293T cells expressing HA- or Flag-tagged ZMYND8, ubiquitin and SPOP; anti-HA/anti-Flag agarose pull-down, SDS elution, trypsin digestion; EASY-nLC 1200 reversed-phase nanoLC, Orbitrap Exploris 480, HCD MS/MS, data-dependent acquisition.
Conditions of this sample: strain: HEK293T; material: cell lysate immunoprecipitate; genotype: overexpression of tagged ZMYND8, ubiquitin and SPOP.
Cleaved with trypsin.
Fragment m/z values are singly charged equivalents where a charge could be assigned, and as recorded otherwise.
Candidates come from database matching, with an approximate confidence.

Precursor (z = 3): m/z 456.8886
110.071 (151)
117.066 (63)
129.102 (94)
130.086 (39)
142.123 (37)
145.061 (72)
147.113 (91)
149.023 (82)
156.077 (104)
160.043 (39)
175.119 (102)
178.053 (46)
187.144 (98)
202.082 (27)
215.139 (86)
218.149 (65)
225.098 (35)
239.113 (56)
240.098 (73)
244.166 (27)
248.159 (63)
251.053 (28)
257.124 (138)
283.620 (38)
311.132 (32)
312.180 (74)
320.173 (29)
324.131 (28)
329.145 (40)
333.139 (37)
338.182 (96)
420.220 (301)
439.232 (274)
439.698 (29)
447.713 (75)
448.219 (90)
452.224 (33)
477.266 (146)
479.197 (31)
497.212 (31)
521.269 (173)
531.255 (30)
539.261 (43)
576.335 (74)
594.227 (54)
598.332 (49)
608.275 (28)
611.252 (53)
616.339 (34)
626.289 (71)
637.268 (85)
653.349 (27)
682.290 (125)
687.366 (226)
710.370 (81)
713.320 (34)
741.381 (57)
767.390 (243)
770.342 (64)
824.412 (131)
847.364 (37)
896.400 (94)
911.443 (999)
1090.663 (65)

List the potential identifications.
SQHSGNAQ[-17.0265]VTQTK 0.85

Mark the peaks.
110.071 imm H, 129.102 y(1)-H2O, 130.086 y(1)-NH3, 147.113 y(1), 248.159 y(2), 333.139 b(7)-NH3(2+), 477.266 y(4), 479.197 b(5)-H2O, 497.212 b(5), 576.335 y(5), 594.227 b(6)-NH3, 611.252 b(6), 682.290 b(7), 687.366 y(6), 741.381 y(7)-NH3

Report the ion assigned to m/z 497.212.
For m/z 497.212, the assignment is b(5): the first 5 residues (SQHSG), charge 1+.